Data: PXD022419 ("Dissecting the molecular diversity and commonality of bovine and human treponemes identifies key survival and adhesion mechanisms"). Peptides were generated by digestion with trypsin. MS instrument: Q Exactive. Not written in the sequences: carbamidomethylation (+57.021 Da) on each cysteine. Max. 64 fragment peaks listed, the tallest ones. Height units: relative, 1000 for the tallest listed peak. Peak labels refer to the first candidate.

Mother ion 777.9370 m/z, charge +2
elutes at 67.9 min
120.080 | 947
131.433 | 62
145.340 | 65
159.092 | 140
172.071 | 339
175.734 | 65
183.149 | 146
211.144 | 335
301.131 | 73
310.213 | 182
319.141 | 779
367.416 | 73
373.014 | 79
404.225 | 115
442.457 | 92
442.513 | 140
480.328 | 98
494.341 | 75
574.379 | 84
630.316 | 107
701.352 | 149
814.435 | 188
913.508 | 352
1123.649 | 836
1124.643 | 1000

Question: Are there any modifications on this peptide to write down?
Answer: None.

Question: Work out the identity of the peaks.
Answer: 404.225: y4 | 630.316: y6 +PE | 701.352: y7 +A | 814.435: y8 +L | 913.508: y9 +V | 1123.649: y11 +PI | 172.071: b2 +NG | 319.141: b3 +F | 301.131: b3-H2O | 183.149: internal LP-CO | 211.144: internal LP | 310.213: internal PIV | 120.080: imm F | 1124.643: y11 iso1

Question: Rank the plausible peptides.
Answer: NGFLPIVLAPEASAR
Chance of being right: 0.99

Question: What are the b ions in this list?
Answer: b2 and b3.